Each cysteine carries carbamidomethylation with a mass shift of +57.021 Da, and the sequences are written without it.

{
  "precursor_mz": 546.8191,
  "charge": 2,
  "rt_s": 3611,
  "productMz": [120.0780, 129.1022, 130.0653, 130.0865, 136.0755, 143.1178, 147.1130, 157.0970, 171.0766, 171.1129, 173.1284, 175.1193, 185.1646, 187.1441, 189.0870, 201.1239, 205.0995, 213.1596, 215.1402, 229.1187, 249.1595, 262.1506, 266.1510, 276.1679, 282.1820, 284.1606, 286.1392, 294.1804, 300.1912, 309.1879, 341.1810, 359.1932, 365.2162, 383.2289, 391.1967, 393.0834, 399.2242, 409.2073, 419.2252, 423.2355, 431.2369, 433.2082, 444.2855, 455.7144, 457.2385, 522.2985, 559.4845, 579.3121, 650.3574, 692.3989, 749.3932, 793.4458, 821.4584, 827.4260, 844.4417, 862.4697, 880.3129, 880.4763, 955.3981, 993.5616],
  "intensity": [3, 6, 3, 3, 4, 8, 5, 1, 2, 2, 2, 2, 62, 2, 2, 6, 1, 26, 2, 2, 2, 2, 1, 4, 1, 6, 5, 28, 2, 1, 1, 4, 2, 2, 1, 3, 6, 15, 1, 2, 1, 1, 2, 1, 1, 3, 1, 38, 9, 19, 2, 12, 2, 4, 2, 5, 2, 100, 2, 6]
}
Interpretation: VLSTIGIDFK
Estimated confidence: almost certain, 99%
Alternatives: none
Modifications: none
Formula: C51H85N11O15
Precursor error: +0.9 ppm
Explained intensity: 85%
Cleavages seen: 8 of 9
Source protein: Ras-related protein Rab-18 (PF3D7_0807300, Q7K6B0)
Precursor neutral mass: 1091.624 Da
Fragment annotation: y1-H2O+ (129.1022), y1-NH3+ (130.0865), int IG-CO (143.1178), y1+ (147.1130), int ST-H2O (171.0766), int IG (171.1129), int LS-CO (173.1284), a2+ (185.1646), int TI-CO (187.1441), int ST (189.0870), int LS (201.1239), b2+ (213.1596), int TI (215.1402), int ID (229.1187), y2-H2O+ (276.1679), b3-H2O+ (282.1820), int GID (286.1392), y2+ (294.1804), b3+ (300.1912), int STIG (359.1932), b4-H2O+ (383.2289), y3-H2O+ (391.1967), int IGID (399.2242), y3+ (409.2073), int GIDF (433.2082), y5+ (579.3121), y6+ (692.3989), y7+ (793.4458), y8-H2O+ (862.4697), y8+ (880.4763), y9+ (993.5616)

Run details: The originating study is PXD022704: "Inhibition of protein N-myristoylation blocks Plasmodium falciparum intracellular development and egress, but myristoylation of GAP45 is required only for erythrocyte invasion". The sample material stems from Plasmodium falciparum 3D7. Sample details: strain: 3D7; material: schizont-stage parasites (saponin-lysed infected erythrocytes); treatment: vehicle (DMSO); time: 11 hours labelling, 34 to 45 hours post-invasion; medium: RPMI 1640 with Albumax II; extract: YnMyr-labelled proteins, neutravidin enriched. enzyme=trypsin. Run on Q Exactive.